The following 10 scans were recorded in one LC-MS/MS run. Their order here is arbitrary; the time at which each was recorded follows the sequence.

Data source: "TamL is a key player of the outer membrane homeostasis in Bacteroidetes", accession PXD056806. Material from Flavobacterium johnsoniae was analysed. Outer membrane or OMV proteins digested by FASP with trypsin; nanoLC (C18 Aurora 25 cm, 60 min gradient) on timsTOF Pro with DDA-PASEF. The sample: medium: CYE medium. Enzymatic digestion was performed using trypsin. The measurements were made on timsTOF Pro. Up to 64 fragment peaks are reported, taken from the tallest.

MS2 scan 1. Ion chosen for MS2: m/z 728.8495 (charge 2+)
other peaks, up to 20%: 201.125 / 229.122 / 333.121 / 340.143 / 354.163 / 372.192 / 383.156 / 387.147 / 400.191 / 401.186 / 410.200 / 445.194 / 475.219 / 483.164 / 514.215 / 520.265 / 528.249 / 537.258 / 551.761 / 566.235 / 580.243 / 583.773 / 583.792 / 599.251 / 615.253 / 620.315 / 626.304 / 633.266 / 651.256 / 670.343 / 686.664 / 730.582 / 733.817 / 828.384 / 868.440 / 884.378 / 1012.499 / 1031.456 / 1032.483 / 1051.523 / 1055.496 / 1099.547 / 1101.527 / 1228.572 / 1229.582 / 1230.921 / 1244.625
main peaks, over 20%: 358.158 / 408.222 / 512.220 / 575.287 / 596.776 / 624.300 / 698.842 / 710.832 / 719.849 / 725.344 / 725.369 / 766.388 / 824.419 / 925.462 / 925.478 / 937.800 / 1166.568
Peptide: DIESSTVTSEFGGK (99%)
What each peak is:
mz,ion
201.125,a2
229.122,b2
358.158,b3
408.222,y4
445.194,b4
514.215,b5-H2O
537.258,y5
615.253,b6-H2O
624.300,y6
633.266,b6
719.849,parent-H2O++
725.344,y7
824.419,y8
925.462,y9
1012.499,y10
1031.456,b10-H2O
1099.547,y11
1228.572,y12
1229.582,y12 iso1
Recorded at 48.4 min

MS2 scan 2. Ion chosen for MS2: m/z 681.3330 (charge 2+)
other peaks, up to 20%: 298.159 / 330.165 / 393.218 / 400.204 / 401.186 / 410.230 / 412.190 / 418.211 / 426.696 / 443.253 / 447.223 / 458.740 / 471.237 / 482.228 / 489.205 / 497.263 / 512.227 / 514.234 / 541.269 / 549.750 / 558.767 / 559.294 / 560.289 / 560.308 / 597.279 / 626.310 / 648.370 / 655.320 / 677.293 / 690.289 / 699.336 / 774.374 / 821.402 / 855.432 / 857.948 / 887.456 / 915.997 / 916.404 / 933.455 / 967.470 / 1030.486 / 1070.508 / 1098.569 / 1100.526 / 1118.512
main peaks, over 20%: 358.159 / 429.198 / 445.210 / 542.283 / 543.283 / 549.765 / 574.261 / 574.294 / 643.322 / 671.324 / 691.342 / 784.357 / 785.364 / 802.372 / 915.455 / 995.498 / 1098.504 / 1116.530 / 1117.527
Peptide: LDEIAEMLNSIN (99%)
What each peak is:
mz,ion
330.165,a3
358.159,b3
429.198,internal DEIA
443.253,a4
445.210,internal IAEM
447.223,y4
471.237,b4
542.283,b5
543.283,y5-NH3
560.308,y5
671.324,b6
691.342,y6
774.374,a7
784.357,b7-H2O
802.372,b7
887.456,a8
915.455,b8
1098.504,b10-H2O
1116.530,b10
1117.527,b10 iso1
Recorded at 79.5 min

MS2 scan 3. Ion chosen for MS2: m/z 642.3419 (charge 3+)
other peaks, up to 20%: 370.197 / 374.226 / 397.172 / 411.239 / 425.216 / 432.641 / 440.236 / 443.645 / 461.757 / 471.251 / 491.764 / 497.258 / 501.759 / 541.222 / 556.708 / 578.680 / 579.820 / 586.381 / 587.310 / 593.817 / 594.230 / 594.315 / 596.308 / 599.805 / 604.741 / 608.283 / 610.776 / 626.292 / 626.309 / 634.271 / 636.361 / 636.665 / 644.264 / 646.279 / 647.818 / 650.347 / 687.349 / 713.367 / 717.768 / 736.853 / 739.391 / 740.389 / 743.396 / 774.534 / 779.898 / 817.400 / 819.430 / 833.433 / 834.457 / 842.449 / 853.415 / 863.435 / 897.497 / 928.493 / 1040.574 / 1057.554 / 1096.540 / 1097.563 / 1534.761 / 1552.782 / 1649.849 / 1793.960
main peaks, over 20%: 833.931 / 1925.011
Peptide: MKIQINTDKNIEGHQR (99%)
What each peak is:
mz,ion
370.197,y6++
440.236,y3
497.258,y4
593.817,b10++
594.315,b10++ iso1
608.283,y5-H2O
626.292,y5
636.665,parent-NH3+++
647.818,y11-NH3++
650.347,b11++
739.391,y6
743.396,b13++
833.433,y14++
853.415,y7
897.497,y15++
1096.540,y9
1534.761,y13-H2O
1552.782,y13
1793.960,y15
1925.011,parent
Recorded at 24.7 min

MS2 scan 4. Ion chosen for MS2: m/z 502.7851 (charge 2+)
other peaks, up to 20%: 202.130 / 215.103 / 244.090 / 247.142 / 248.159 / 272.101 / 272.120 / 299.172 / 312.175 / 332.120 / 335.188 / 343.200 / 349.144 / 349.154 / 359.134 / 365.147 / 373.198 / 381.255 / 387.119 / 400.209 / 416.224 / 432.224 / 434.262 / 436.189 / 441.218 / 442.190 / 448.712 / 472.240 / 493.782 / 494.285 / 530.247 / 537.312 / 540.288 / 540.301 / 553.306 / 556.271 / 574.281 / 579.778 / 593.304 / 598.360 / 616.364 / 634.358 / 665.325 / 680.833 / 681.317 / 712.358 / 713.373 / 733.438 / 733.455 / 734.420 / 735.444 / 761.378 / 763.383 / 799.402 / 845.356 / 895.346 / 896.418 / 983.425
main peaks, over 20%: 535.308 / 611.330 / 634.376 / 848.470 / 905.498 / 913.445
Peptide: VGDVVTVSTK (99%)
What each peak is:
mz,ion
215.103,internal DV
248.159,y2
272.120,b3
335.188,y3
416.224,y8-NH3++
434.262,y4
493.782,parent-H2O++
494.285,parent-H2O++ iso1
535.308,y5
553.306,b6-H2O
616.364,y6-H2O
634.376,y6
733.438,y7
848.470,y8
905.498,y9
Likely interfering peptide: FVNAYNSTAVEHR (3+, m/z 503.25): b2 247.142, y2 312.175, b4 432.224, y3 441.218, y4 540.288, y7 799.402, y8 913.445
Recorded at 24.4 min

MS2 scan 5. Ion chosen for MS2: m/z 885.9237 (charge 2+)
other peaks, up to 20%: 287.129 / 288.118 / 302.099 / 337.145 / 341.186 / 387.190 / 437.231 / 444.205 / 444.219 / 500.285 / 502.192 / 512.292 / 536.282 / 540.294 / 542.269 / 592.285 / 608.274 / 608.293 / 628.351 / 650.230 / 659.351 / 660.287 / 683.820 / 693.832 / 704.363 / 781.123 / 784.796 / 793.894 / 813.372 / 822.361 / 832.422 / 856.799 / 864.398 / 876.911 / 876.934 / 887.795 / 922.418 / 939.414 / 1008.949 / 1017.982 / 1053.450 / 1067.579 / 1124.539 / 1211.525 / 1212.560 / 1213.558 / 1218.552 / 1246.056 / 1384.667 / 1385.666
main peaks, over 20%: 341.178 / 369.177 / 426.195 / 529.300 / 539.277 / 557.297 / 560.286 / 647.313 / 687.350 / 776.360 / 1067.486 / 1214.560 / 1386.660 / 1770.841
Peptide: GETVGIFQYESPGMQK (99%)
What each peak is:
mz,ion
288.118,b3
369.177,b4-H2O
387.190,b4
426.195,b5-H2O
444.205,b5
529.300,a6
539.277,b6-H2O
557.297,b6
560.286,y5
647.313,y6
683.820,y12-H2O++
704.363,b7
776.360,y7
832.422,b8
876.911,parent-H2O++
939.414,y8
1067.486,y9
1124.539,b10
1214.560,y10
1384.667,y12
1385.666,y12 iso1
1770.841,parent
Recorded at 63.1 min

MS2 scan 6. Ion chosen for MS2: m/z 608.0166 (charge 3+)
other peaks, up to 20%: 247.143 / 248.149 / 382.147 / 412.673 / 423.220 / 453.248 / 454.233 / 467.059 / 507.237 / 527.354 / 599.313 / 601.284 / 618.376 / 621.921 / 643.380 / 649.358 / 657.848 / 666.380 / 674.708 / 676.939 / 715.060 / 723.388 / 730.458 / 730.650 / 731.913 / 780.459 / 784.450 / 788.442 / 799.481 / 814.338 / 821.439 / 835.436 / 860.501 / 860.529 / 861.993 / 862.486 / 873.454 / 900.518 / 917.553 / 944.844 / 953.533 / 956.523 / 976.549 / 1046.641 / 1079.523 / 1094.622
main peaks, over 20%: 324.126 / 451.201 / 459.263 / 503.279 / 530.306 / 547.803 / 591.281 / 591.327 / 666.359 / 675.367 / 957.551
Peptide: VFLIPASHGTGVIAGGAVR (99%)
What each peak is:
mz,ion
247.143,b2
459.263,y5
503.279,b10-H2O++
530.306,y6
547.803,y12++
591.327,y13++
643.380,y7
666.359,y15-H2O++
675.367,y15++
723.388,y16-NH3++
731.913,y16++
788.442,y17++
799.481,y9
861.993,y18++
900.518,y10
957.551,y11
1094.622,y12
Recorded at 65.5 min

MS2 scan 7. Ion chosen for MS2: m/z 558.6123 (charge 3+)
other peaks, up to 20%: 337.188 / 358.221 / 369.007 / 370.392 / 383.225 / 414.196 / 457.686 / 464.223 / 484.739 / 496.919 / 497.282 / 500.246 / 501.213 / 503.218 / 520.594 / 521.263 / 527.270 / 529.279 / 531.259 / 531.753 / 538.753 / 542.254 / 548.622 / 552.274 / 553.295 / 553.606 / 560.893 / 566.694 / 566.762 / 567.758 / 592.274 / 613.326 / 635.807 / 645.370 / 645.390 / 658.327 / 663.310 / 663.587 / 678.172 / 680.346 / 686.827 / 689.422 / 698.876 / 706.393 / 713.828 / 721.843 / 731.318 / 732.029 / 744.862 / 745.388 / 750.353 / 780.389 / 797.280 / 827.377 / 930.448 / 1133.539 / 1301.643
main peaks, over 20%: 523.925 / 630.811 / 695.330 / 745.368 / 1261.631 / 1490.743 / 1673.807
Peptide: NAVEKAMSYAYRDR (90%)
What each peak is:
mz,ion
414.196,b4
520.594,y13+++
566.762,y9++
592.274,y4-NH3
613.326,b6
630.811,y10++
663.310,y5-NH3
680.346,y5
686.827,y11-NH3++
695.330,y11++
744.862,y12++
750.353,b13++
780.389,y13++
930.448,y7
1673.807,parent
Recorded at 40.4 min

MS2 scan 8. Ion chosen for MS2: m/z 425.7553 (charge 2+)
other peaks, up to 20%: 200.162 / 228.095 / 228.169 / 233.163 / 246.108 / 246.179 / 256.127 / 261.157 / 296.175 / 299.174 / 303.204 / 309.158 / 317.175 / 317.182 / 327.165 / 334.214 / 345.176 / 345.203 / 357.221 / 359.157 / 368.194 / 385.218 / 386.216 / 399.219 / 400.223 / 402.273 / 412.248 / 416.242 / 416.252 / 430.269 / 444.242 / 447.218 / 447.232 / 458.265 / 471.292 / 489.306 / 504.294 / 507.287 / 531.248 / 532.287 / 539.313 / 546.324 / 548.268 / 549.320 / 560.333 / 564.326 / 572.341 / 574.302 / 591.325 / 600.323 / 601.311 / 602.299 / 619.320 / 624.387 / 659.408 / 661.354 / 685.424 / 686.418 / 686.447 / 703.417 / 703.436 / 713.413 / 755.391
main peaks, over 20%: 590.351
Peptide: FITSGVVK (99%)
What each peak is:
mz,ion
228.169,y2-H2O
233.163,a2
246.108,internal TSG
246.179,y2
261.157,b2
334.214,a3
345.176,internal TSGV
402.273,y4
471.292,y5-H2O
489.306,y5
572.341,y6-H2O
590.351,y6
685.424,y7-H2O
686.418,y7-NH3
703.436,y7
Recorded at 34.8 min

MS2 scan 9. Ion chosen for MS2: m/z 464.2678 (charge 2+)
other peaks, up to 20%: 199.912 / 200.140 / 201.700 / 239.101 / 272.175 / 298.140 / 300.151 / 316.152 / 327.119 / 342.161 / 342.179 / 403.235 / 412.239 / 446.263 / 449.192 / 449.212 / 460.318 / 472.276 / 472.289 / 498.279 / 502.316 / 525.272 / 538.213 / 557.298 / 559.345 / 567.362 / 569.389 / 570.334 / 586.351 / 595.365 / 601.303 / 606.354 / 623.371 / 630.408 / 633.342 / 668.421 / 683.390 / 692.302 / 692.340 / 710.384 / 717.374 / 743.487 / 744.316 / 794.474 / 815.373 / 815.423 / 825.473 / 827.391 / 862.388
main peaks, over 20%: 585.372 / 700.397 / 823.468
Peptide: NIDISIPR (98%)
What each peak is:
mz,ion
200.140,a2
272.175,y2
298.140,internal DIS-H2O
316.152,internal DIS
472.289,y4
525.272,b5-H2O
567.362,y5-H2O
585.372,y5
700.397,y6
Recorded at 55.9 min

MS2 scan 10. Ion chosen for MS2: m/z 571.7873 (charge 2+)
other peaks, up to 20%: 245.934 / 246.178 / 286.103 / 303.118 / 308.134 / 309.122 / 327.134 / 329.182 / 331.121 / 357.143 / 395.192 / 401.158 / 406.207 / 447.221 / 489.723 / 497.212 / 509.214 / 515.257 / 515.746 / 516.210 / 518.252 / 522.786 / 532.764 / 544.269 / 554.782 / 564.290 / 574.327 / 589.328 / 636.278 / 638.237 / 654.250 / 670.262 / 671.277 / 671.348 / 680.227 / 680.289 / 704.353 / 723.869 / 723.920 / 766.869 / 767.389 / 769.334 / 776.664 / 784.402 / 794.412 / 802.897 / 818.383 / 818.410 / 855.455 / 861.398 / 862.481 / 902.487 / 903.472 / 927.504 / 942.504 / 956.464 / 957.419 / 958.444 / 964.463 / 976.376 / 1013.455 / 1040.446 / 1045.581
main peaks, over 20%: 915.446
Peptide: INPNDIDDVK (99%)
What each peak is:
mz,ion
246.178,y2
327.134,internal PND
589.328,y5
704.353,y6
818.383,y7
915.446,y8
Recorded at 33.6 min